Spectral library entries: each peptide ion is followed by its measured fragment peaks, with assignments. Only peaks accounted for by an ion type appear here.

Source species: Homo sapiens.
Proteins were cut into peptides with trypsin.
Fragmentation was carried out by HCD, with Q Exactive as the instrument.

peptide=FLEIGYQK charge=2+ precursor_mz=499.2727
84.081; 7 <K-NH3 immonium>
86.097; 33 <L/I immonium>
101.071; 6 <Q immonium>
120.081; 100 <F immonium>
129.102; 8 <y1-H2O+>
130.086; 4 <y1-NH3+>
136.075; 19 <Y immonium>
147.112; 6 <y1+>
193.097; 6 <int. GY-CO>
215.138; 9 <int. LE-CO>
221.092; 5 <int. GY>
233.164; 62 <a2+>
243.134; 5 <int. LE>
257.160; 9 <y2-H2O+>
258.144; 14 <y2-NH3+>
261.159; 17 <b2+>
275.171; 11 <y2+>
292.128; 4 <int. YQ>
300.155; 4 <int. EIG>
349.148; 3 <int. GYQ>
390.199; 3 <b3+>
438.236; 4 <y3+>
495.255; 16 <y4+>
608.339; 14 <y5+>
719.370; 7 <y6-H2O+>
737.381; 22 <y6+>
850.470; 6 <y7+>
Conf.: secure

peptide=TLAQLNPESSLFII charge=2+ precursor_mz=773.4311
120.080; 100 <F immonium>
157.132; 11 <int. LA-CO>
173.126; 15 <int. SL-CO>
185.127; 16 <int. LA>
187.142; 42 <a2+>
197.126; 13 <b2-H2O+>
200.101; 20 <int. AQ>
201.122; 16 <int. SL>
215.138; 56 <b2+>
227.101; 27 <int. PE>
245.183; 23 <y2+>
286.174; 11 <b3+>
296.123; 17 <int. PES-H2O>
314.134; 22 <int. PES>
414.232; 12 <b4+>
527.317; 15 <b5+>
623.343; 13 <b6-H2O+>
624.340; 20 <b6-NH3+>
641.355; 42 <b6+>
661.319; 18 <int. PESSLF>
1023.510; 18 <b10-H2O+>
1041.519; 16 <b10+>
1136.581; 14 <b11-H2O+>
Conf.: secure

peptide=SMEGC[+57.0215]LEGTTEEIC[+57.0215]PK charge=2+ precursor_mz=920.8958
129.101; 33 <y1-H2O+>
147.112; 29 <y1+>
191.083; 36 <a2+>
219.080; 32 <b2+>
244.165; 39 <y2+>
404.195; 73 <y3+>
517.278; 30 <y4+>
646.321; 25 <y5+>
876.414; 25 <y7+>
1034.483; 100 <y9+>
1163.512; 77 <y10+>
Conf.: secure

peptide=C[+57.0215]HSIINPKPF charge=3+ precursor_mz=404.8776
84.081; 17 <K-NH3 immonium>
86.097; 100 <L/I immonium>
87.055; 19 <N immonium>
110.071; 31 <H immonium>
120.081; 68 <F immonium>
226.154; 29 <int. PK>
244.646; 9 <y4++>
263.138; 74 <y2+>
298.096; 51 <b2+>
367.118; 26 <b3-H2O+>
385.127; 45 <b3+>
391.232; 9 <y3+>
480.200; 31 <b4-H2O+>
488.281; 8 <y4+>
498.211; 17 <b4+>
Conf.: secure

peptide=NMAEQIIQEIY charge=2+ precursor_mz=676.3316
101.071; 29 <Q immonium>
102.055; 24 <E immonium>
136.075; 100 <Y immonium>
182.080; 65 <y1+>
218.094; 42 <a2+>
246.089; 49 <b2+>
317.125; 33 <b3+>
329.143; 29 <int. AEQ>
371.191; 41 <int. EQI>
446.165; 31 <b4+>
574.225; 40 <b5+>
670.276; 20 <b6-NH3+>
687.307; 74 <b6+>
800.396; 28 <b7+>
Conf.: secure